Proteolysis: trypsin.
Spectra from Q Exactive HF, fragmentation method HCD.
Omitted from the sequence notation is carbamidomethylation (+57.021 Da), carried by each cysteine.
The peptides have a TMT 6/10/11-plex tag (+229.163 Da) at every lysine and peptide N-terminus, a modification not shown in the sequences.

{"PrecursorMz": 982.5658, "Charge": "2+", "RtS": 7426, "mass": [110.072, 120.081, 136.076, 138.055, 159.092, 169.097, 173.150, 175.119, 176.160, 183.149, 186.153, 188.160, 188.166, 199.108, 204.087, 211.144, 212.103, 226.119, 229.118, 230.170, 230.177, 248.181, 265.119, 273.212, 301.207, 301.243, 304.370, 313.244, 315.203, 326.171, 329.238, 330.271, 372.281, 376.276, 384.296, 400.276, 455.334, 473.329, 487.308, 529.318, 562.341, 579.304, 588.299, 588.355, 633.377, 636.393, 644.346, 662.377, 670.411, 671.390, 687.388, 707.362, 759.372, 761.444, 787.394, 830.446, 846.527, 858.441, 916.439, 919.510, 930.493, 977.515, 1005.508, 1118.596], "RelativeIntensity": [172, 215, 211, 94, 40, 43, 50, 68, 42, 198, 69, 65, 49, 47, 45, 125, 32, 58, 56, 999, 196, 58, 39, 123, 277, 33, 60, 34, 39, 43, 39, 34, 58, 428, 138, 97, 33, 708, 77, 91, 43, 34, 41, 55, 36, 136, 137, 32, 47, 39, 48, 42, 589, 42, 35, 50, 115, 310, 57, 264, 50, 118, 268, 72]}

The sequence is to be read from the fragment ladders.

Precursor record: m/z 982.5658 | charge 2+ | neutral mass 1963.117 Da.

y series read C-terminus first; origin at water plus a proton (19.018):
y1 376.276: +357.258 = K(+229.16)
y2 473.329: +97.053 = P
y3 636.393: +163.064 = Y
y5 846.527: +210.134 = a gap (could be L/I + P, in either order)
Step from the final y ion to the whole peptide (MH+): 1117.60 = an unread stretch

b ladder, read from the N-terminal end, beginning with a proton (1.007):
b1 301.207: +300.200 = A with the terminal +229.16
b2 400.276: +99.069 = V
b3 529.318: +129.042 = E
b4 644.346: +115.028 = D
b5 759.372: +115.026 = D
b6 858.441: +99.069 = V
b7 1005.508: +147.067 = F
b8 1118.596: +113.088 = L/I

Combined: AVEDDVFL<210.134>YPK. These steps give only the mass of each gap. Any L could be I.

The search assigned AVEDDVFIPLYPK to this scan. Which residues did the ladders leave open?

PL accounts for the 210.134 gap (calc. 210.137).
Total: 1963.107 Da calculated, 1963.117 Da from the precursor.

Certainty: 0.99
Peak identities: 120.081 (immonium F) | 136.076 (immonium Y) | 183.149 (int. IP-CO) | 211.144 (int. IP) | 229.118 (int. VE) | 230.170 (intact tag) | 273.212 (a1+) | 301.207 (b1+) | 372.281 (a2+) | 376.276 (y1+) | 400.276 (b2+) | 473.329 (y2+) | 529.318 (b3+) | 636.393 (y3+) | 644.346 (b4+) | 759.372 (b5+) | 830.446 (a6+) | 846.527 (y5+) | 858.441 (b6+) | 977.515 (a7+) | 1005.508 (b7+) | 1118.596 (b8+)